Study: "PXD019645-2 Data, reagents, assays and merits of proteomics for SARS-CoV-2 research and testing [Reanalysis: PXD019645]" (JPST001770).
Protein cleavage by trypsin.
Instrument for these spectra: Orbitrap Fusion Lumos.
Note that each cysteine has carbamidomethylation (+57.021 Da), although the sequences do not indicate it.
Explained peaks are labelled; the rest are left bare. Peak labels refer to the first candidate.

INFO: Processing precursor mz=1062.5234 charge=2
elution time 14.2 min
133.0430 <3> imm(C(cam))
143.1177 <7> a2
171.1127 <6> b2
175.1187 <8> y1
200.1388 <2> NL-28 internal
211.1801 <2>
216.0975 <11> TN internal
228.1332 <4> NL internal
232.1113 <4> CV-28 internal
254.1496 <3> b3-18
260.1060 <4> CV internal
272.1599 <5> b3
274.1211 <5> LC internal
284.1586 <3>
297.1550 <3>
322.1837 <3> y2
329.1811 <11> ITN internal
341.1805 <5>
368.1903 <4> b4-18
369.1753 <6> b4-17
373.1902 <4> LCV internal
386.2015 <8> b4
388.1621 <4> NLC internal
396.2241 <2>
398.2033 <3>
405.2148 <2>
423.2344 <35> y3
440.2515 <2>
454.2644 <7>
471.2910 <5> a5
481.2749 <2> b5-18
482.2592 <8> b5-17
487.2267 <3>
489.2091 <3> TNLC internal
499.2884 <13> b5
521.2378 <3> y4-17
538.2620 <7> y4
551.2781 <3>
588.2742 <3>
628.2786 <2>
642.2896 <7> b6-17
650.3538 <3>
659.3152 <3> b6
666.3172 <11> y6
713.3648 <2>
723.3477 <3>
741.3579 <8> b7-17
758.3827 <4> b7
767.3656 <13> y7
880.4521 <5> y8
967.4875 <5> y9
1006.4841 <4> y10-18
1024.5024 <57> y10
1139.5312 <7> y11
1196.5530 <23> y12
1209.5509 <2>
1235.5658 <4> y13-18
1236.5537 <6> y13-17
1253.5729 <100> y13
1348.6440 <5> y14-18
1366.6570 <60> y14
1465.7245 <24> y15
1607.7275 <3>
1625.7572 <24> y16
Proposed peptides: {"GITNLCVIGGDGSLTGADTFR": "99%"}
Molecular formula: C89H146N26O32S
Calculated mass: 2123.0317 Da
Error: +0.2 ppm
Matched intensity: 91%
Bond coverage: 18 of 20
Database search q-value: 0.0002